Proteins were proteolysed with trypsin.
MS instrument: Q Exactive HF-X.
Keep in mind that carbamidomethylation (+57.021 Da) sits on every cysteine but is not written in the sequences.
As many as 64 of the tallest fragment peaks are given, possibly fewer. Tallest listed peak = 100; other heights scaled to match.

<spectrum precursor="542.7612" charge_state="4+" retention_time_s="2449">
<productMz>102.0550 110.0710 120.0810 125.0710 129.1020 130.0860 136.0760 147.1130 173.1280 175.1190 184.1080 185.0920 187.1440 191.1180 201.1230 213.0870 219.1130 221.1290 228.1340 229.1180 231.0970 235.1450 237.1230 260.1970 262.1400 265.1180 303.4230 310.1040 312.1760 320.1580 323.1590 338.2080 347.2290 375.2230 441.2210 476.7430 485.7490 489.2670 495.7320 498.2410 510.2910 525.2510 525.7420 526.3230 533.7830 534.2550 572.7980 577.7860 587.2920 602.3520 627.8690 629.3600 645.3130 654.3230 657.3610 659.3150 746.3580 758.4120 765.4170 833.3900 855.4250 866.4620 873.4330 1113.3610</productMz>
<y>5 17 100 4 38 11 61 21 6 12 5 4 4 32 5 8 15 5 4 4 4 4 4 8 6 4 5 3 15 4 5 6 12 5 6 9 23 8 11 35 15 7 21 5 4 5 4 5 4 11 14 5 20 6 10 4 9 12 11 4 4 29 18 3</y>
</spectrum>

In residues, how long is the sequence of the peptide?
The peptide has 18 residues.

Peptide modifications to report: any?
Yes. Reportable: cyclisation to pyroglutamate on the N-terminus.

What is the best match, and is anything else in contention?
(pyro)-QLLYKHFDGSYSTFGEHR, 99%

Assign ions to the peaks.
immonium E (102.0550), immonium H (110.0710), immonium F (120.0810), immonium Y (136.0760), y1 (175.1190), y2 (312.1760), y5++ (323.1590), b3 (338.2080), y3 (441.2210), y4 (498.2410), b10-H2O++ (577.7860), b5 (629.3600), y5 (645.3130), b11-H2O++ (659.3150), y6 (746.3580), y7 (833.3900)

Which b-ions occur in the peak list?
b3 and b5.

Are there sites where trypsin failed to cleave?
1, located after K5.